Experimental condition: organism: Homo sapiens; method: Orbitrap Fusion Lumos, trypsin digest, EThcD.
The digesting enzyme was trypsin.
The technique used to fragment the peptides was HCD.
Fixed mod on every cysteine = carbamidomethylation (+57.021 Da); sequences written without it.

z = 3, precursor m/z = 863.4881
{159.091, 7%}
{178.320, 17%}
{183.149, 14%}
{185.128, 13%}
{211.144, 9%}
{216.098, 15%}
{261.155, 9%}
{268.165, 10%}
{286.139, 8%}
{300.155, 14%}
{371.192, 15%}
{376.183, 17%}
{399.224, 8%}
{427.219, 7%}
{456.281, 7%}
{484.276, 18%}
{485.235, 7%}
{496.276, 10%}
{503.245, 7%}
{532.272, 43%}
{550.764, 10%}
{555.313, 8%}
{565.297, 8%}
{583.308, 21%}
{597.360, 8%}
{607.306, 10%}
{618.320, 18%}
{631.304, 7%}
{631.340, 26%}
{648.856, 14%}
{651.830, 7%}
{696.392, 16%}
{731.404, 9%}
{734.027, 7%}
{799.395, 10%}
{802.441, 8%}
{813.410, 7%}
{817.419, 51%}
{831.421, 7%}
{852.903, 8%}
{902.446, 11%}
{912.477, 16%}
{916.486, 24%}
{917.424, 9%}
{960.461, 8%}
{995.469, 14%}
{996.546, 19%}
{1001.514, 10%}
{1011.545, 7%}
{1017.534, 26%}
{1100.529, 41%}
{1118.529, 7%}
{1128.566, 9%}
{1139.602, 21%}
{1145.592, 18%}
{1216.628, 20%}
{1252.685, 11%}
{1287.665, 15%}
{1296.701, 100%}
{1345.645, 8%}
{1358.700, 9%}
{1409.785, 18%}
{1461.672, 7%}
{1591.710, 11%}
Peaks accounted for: 902.446 -> y7; 1001.514 -> y8; 1296.701 -> y11; 648.856 -> y11 2+; 1409.785 -> y12; 996.546 -> y18 2+; 185.128 -> b2; 484.276 -> b5; 597.360 -> b6; 696.392 -> y12-H2O 2+; 456.281 -> a5; 286.139 -> int. VEG; 300.155 -> int. LGE; 371.192 -> int. ALGE; 399.224 -> int. EGVI; 427.219 -> int. PTVE; 583.308 -> int. PTVEGV
Likeliest peptide: IALGELPTVEGVIPVVVTFHDINR - fairly high
Formula: C119H194N30O34
Calculated mass: 2587.4374 Da
Share of listed intensity explained: 32%
Backbone bonds with an ion: 7 of 23
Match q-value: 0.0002
Stretches of unproven order: I1-A2, L3-E5, P7-V12, P14-V16, T18-R24
Probably co-isolated: SQSSLQSLEASLAAAQTVWVGVDNK, charge 3, m/z 863.78; its peaks: 216.098 -> b2; 261.155 -> y2; 376.183 -> y3; 503.245 -> b5; 532.272 -> y5; 631.304 -> b6; 631.340 -> y6; 817.419 -> y7; 831.421 -> b8; 916.486 -> y8; 960.461 -> b9; 1017.534 -> y9; 1118.529 -> b11; 1145.592 -> y10; 1216.628 -> y11; 1287.665 -> y12; 1358.700 -> y13